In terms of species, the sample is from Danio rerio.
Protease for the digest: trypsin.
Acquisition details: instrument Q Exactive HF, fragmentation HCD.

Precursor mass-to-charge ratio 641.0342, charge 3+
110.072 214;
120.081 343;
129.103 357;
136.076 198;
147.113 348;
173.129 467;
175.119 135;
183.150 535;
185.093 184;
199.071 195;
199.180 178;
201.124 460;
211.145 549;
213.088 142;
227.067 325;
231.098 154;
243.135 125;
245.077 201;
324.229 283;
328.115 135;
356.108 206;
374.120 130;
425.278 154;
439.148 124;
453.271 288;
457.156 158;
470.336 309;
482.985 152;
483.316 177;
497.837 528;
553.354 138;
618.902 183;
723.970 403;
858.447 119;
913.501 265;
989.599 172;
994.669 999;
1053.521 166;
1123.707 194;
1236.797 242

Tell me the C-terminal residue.
Lysine, i.e. K.

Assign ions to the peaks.
y1 at 147.11 | y4 at 470.34 | y9 at 994.67 | y9^2 at 497.84 | y10 at 1123.71 | y11 at 1236.80 | y11^2 at 618.90 | y13^2 at 723.97 | b2 at 245.08 | b3 at 374.12 | y1-H2O at 129.10 | y10-H2O^2 at 553.35 | b2-H2O at 227.07 | b3-H2O at 356.11 | b4-H2O at 457.16 | internal SL-CO at 173.13 | internal PI-CO at 183.15 | internal PS at 185.09 | internal SL at 201.12 | internal PI at 211.15 | internal ET-H2O at 213.09 | internal ET at 231.10 | internal LE at 243.14 | internal PIL at 324.23 | internal TPIL at 425.28 | internal PILE at 453.27

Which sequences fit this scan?
EDETPILEPSLVKPLIK (almost certain, 99%)